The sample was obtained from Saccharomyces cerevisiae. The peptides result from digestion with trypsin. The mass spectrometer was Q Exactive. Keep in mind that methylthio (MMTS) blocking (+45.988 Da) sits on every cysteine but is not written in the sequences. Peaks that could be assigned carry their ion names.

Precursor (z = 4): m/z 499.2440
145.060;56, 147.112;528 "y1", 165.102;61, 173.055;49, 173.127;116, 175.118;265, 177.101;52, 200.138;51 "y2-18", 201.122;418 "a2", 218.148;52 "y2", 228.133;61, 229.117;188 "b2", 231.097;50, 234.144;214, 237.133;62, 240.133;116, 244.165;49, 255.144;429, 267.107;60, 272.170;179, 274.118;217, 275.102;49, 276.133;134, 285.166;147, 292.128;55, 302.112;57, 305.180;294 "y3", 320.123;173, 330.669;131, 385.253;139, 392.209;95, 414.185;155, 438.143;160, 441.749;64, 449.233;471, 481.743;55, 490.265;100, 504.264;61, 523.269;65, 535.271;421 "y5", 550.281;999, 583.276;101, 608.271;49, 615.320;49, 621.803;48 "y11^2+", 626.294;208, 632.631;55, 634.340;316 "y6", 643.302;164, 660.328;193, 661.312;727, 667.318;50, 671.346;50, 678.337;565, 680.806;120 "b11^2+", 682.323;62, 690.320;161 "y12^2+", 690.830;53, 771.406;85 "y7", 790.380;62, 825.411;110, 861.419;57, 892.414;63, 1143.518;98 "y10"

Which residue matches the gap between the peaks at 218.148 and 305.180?
Observed difference: 87.032. Matching residue: serine (S). Residue mass: 87.032.

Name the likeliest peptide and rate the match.
1. VEEKEHVENEHVTESAK (near certain)

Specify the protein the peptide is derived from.
Cell wall assembly regulator SMI1 (SMI1, P32566), residues 450 to 466.

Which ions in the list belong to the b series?
b2 and b11.

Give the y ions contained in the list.
y1, y2, y3, y5, y6, y7, y10, y11 and y12.

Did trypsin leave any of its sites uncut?
After K4; 1 in total.